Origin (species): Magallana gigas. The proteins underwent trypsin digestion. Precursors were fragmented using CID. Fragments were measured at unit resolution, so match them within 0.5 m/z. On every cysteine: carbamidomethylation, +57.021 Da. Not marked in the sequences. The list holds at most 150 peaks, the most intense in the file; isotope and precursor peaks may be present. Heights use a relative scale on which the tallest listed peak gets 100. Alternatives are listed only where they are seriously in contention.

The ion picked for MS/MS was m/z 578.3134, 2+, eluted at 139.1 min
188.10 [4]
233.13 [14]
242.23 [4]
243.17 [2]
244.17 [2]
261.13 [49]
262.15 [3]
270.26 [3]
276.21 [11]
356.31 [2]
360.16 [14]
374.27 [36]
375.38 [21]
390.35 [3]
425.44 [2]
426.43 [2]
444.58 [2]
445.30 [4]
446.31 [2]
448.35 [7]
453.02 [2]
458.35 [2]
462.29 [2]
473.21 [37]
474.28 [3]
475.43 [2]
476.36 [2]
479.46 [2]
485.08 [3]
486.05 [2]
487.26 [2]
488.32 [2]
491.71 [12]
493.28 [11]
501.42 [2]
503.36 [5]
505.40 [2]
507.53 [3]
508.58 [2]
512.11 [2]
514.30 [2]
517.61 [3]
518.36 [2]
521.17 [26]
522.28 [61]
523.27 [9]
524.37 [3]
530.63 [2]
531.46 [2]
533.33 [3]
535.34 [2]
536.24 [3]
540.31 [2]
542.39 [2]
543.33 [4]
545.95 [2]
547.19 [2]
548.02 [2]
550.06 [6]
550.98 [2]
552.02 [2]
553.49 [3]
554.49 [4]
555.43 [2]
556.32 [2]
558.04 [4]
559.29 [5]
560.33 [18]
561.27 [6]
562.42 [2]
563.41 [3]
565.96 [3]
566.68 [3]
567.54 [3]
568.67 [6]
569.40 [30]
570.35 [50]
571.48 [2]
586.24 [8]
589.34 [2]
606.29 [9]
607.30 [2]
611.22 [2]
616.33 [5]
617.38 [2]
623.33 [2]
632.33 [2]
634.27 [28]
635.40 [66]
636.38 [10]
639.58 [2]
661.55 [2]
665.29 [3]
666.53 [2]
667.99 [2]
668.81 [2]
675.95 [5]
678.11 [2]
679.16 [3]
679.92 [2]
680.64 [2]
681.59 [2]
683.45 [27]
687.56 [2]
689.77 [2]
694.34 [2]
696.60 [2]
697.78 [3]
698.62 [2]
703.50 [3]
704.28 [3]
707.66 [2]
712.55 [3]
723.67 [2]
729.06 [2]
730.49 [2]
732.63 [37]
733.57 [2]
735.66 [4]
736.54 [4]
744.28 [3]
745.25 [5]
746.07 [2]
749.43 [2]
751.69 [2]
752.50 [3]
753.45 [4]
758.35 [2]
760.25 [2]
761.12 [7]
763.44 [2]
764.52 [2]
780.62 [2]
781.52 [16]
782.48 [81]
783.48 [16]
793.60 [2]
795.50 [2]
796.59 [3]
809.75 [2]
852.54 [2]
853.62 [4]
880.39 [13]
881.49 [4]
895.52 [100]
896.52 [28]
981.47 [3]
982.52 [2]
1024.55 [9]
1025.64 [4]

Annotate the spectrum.
895.52 y(7)
782.48 y(6)
635.40 y(5)
522.28 y(4)
261.13 b(2)
374.27 b(3)
569.40 parent-H2O 2+
896.52 y(7) isotope
634.27 b(5)
521.17 b(4)
781.52 b(6)
783.48 y(6) isotope
233.13 a(2)
880.39 b(7)
493.28 a(4)
276.21 y(2)
636.38 y(5) isotope
1024.55 y(8)
606.29 a(5)
523.27 y(4) isotope
616.33 b(5)-H2O
1025.64 y(8) isotope
881.49 b(7) isotope
981.47 b(8)
982.52 b(8) isotope

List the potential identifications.
MELFLFVTR, probability 99%

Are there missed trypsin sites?
No missed cleavages.

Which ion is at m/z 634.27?
m/z 634.27 is labelled b(5), which refers to the first 5 residues (MELFL), charge 1+.

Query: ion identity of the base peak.
The ion at m/z 895.52 is y(7), corresponding to the last 7 residues (LFLFVTR), charge 1+.

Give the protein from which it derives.
Cytochrome P450 2C3 (CGI_10028309, K1Q661), residues 435 to 443 (not unique: other genes encoding it, 1).